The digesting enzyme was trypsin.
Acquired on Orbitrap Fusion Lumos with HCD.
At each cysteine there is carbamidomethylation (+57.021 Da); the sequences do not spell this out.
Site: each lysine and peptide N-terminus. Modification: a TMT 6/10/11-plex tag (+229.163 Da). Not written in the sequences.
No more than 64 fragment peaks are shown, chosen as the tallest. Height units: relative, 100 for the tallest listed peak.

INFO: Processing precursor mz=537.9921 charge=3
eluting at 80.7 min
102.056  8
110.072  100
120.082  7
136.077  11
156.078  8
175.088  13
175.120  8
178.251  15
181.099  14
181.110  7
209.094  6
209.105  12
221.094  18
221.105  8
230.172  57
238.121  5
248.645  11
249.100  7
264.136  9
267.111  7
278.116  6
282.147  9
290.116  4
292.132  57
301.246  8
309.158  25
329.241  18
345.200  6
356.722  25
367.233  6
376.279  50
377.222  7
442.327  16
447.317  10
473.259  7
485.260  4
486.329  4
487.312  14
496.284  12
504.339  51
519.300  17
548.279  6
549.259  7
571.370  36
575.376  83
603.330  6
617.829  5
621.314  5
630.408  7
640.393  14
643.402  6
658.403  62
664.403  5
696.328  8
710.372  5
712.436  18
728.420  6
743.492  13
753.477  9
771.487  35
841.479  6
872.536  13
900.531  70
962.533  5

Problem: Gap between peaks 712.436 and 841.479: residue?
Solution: A difference of 129.043 is observed; it matches glutamate (E), residue mass 129.043.

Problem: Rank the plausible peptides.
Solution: VLESLEHAQK, 99%

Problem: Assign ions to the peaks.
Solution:
- imm E, 102.056
- imm H, 110.072
- int HA-CO, 181.110
- int HA, 209.105
- cleaved tag, 230.172
- int EH-H2O, 249.100
- int EH, 267.111
- a1, 301.246
- b1, 329.241
- y4^2+, 356.722
- y1, 376.279
- b2, 442.327
- y2-H2O, 486.329
- y2-NH3, 487.312
- y2, 504.339
- b7^2+, 519.300
- b3, 571.370
- y3, 575.376
- a4, 630.408
- b4-H2O, 640.393
- b4, 658.403
- y4, 712.436
- a5, 743.492
- b5-H2O, 753.477
- b5, 771.487
- y5, 841.479
- a6, 872.536
- b6, 900.531

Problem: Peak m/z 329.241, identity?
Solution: Assignment for m/z 329.241: b1, i.e. the first residue (V), charge 1+.

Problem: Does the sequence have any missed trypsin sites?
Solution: No site was missed.